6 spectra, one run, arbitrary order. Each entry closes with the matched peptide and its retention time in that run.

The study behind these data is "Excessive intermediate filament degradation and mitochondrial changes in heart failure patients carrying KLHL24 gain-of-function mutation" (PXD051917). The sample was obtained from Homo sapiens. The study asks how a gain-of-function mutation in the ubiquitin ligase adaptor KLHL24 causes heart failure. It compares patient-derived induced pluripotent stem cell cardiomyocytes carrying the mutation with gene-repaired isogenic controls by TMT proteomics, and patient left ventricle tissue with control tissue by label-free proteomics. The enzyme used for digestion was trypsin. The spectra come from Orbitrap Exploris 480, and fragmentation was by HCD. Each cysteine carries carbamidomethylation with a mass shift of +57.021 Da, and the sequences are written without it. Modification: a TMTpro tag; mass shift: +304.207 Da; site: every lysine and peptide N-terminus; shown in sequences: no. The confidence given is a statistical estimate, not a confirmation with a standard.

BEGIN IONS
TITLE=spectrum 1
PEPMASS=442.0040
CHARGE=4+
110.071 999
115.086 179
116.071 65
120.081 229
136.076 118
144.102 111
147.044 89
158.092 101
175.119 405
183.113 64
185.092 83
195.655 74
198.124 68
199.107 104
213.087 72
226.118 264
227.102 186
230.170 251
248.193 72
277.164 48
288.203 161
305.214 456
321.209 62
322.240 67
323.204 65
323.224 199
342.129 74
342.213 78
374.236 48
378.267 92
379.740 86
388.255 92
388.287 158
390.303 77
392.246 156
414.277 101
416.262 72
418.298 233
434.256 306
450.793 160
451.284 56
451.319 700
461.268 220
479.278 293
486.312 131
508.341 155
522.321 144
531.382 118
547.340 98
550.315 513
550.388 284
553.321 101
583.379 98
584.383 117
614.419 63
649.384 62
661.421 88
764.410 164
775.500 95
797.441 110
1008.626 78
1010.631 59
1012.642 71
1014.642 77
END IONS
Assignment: SSAVDPEPQVK, firm
Fragment assignments:
  305.214 tag ion
  342.129 int. DPE
  379.740 y4-NH3²⁺
  388.255 y4²⁺
  392.246 b1
  451.284 a2
  451.319 y1
  461.268 b2-H2O
  479.278 b2
  522.321 a3
  550.315 b3
  550.388 y2
  649.384 b4
  661.421 y3-NH3
  764.410 b5
  775.500 y4
tR = 72.1 min

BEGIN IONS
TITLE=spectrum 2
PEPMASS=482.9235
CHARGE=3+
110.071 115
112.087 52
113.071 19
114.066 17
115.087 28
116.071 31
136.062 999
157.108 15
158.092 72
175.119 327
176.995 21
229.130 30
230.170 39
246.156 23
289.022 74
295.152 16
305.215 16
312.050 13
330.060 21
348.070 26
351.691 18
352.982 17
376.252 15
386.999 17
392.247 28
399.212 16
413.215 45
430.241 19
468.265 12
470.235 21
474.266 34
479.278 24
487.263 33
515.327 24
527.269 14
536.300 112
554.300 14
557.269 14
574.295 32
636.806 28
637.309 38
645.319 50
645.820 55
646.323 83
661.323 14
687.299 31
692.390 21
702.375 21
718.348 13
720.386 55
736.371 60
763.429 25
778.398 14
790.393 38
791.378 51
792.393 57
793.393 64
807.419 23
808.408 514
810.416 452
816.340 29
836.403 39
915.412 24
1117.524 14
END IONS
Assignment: ARVECQSHR, firm
Fragment assignments:
  110.071 immonium H
  112.087 immonium R-NH3
  157.108 y1-H2O
  158.092 y1-NH3
  175.119 y1
  295.152 y2-NH3
  305.215 tag ion
  376.252 b1
  399.212 y3
  515.327 b2-NH3
  527.269 y4
  687.299 y5
  816.340 y6
  915.412 y7
tR = 29.8 min

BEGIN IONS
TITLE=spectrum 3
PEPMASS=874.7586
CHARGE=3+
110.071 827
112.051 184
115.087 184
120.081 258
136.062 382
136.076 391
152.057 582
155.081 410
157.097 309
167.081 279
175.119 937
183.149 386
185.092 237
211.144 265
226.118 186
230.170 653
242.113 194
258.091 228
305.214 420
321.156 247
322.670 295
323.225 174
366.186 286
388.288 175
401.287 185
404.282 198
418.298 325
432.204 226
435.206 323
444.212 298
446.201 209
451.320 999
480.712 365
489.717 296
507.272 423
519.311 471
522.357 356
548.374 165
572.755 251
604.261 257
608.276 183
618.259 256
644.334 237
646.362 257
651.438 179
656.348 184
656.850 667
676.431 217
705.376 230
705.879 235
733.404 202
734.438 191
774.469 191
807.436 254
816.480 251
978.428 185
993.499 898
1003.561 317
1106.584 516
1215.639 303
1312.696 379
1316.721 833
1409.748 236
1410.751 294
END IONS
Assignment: SDHSCSPCAPIIGEYAGEVLR, firm
Fragment assignments:
  110.071 immonium H
  136.076 immonium Y
  175.119 y1
  305.214 tag ion
  322.670 b3²⁺
  366.186 b4²⁺
  446.201 b5²⁺
  480.712 b6-H2O²⁺
  489.717 b6²⁺
  507.272 b2
  618.259 b8²⁺
  644.334 b3
  807.436 y7
  978.428 b6
  993.499 y9
  1106.584 y10
  1316.721 y12
tR = 101.2 min

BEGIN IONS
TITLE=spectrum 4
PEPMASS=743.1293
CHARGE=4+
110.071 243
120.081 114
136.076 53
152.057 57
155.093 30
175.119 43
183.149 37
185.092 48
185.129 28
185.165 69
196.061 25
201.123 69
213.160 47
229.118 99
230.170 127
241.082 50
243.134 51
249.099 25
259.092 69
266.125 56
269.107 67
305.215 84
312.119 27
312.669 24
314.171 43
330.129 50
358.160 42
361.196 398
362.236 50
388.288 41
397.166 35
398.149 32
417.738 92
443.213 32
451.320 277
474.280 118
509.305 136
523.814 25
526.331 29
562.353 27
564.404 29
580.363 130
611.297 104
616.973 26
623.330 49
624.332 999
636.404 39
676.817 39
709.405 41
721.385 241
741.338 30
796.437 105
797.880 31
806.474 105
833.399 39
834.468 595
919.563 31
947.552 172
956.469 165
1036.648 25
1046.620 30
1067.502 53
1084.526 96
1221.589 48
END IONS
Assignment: GFDPLLVEEALEMHQCSEEK, firm
Fragment assignments:
  110.071 immonium H
  120.081 immonium F
  185.129 int. AL
  185.165 int. LV-CO
  201.123 int. VE-CO
  213.160 int. LV
  229.118 int. VE
  241.082 int. EE-H2O
  243.134 int. LE
  259.092 int. EE
  266.125 int. HQ
  269.107 int. MH
  305.215 tag ion
  312.119 int. EEA-H2O
  314.171 int. EAL
  330.129 int. EEA
  358.160 int. VEE
  362.236 b1
  397.166 int. MHQ
  398.149 int. EMH
  443.213 int. EEAL
  451.320 y1
  509.305 b2
  562.353 y2-H2O
  580.363 y2
  611.297 y7²⁺
  624.332 b3
  676.817 y8²⁺
  709.405 y3
  721.385 b4
  741.338 y9²⁺
  796.437 y4
  797.880 y10²⁺
  806.474 a5
  833.399 y11²⁺
  834.468 b5
  919.563 a6
  947.552 b6
  956.469 y5
  1046.620 b7
  1067.502 y6-NH3
  1084.526 y6
  1221.589 y7
tR = 124.9 min

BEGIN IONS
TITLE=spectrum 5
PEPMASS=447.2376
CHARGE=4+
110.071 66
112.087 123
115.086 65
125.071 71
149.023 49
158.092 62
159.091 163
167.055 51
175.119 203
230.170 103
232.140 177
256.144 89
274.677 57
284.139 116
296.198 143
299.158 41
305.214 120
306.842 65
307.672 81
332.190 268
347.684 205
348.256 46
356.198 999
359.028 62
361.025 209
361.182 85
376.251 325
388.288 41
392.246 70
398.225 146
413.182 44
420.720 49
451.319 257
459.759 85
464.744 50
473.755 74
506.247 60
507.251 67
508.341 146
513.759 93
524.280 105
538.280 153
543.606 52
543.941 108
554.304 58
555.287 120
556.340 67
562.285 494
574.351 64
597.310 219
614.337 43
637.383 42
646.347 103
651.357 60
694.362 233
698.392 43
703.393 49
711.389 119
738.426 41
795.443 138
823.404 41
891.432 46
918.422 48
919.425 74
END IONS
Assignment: SRDPWEPPREGR, firm
Fragment assignments:
  112.087 immonium R-NH3
  158.092 y1-NH3
  159.091 immonium W
  175.119 y1
  232.140 y2
  256.144 int. PW-CO
  274.677 b2²⁺
  284.139 int. PW
  299.158 y5-NH3²⁺
  305.214 tag ion
  307.672 y5²⁺
  332.190 b3²⁺
  347.684 y6-NH3²⁺
  356.198 y6²⁺
  361.182 y3
  392.246 b1
  413.182 int. PWE
  420.720 y7²⁺
  473.755 b5²⁺
  513.759 y8²⁺
  538.280 b6²⁺
  562.285 y9²⁺
  597.310 y5-NH3
  614.337 y5
  646.347 b3-NH3
  694.362 y6-NH3
  711.389 y6
  823.404 y7-NH3
tR = 56.9 min

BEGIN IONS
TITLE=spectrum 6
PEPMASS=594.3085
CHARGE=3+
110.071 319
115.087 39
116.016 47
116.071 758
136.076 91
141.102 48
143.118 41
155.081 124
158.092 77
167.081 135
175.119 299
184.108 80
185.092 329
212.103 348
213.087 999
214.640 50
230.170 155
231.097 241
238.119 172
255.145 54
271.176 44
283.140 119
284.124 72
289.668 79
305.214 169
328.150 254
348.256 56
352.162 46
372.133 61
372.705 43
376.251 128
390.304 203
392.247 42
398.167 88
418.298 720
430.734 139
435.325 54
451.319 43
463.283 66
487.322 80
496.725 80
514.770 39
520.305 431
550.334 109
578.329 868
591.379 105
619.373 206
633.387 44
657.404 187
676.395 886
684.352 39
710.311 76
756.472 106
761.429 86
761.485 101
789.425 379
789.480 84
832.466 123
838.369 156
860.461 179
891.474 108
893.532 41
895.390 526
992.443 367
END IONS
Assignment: ASGVGLPGGADYQER, firm
Fragment assignments:
  136.076 immonium Y
  158.092 y1-NH3
  175.119 y1
  212.103 int. PGG
  283.140 int. PGGA
  305.214 tag ion
  348.256 a1
  376.251 b1
  398.167 int. PGGAD
  463.283 b2
  496.725 y9²⁺
  520.305 b3
  591.379 a4
  619.373 b4
  676.395 b5
  710.311 y5
  761.485 a6
  789.480 b6
  838.369 y7
  895.390 y8
  992.443 y9
tR = 76.1 min